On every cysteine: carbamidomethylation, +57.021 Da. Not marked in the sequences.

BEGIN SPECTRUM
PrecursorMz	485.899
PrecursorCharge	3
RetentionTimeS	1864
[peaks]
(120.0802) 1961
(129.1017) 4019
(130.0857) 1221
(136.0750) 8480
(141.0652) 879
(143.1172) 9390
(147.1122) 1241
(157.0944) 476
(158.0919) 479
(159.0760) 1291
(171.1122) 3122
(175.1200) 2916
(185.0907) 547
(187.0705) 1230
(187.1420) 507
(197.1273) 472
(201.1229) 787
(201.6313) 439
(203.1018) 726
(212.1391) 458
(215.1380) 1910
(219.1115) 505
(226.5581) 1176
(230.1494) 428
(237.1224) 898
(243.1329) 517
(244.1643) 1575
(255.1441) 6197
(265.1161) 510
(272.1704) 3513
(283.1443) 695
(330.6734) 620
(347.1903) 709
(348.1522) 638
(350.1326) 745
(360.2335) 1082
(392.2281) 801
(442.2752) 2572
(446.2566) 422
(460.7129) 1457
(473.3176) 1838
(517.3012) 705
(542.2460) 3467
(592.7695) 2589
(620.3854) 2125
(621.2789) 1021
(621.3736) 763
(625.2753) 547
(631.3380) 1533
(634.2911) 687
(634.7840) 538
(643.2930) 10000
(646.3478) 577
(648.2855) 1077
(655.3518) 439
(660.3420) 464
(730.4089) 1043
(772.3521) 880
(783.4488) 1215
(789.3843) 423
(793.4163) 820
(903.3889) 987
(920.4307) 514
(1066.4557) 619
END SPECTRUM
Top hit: AVTTYMEEEARR
Conf.: very strong, 99%
Backbone bonds with an ion: 8 of 11; Protein: Carbohydrate ABC transporter substrate-binding protein, CUT1 family (Ferpe_0504, H9UAU9); Protein's organism: Fervidobacterium pennivorans; Precursor neutral mass: 1454.675 Da; Specificity: one end was not made by the enzyme
Peak labels: imm(Y) = 136.0750, a2 = 143.1172, y1-NH3 = 158.0919, b2 = 171.1122, y1 = 175.1200, TT-H2O internal = 185.0907, VT internal = 201.1229, y3++ = 201.6313, TT internal = 203.1018, TY-CO internal = 237.1224, a3 = 244.1643, TY internal = 265.1161, y5++ = 330.6734, y7++ = 460.7129, y8++ = 542.2460, y9++ = 592.7695, y10-H2O++ = 634.2911, y10-NH3++ = 634.7840, y10++ = 643.2930, y5 = 660.3420, y6-NH3 = 772.3521, y6 = 789.3843, y7-NH3 = 903.3889, y7 = 920.4307, y8-NH3 = 1066.4557

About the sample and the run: The origin of the sample is Fervidobacterium pennivorans DSM 9078. Recorded for this sample: strain: DSM 9078; genome: CP003260. Peptides were produced with trypsin as the protease. The instrument in this experiment was Orbitrap Exploris 480.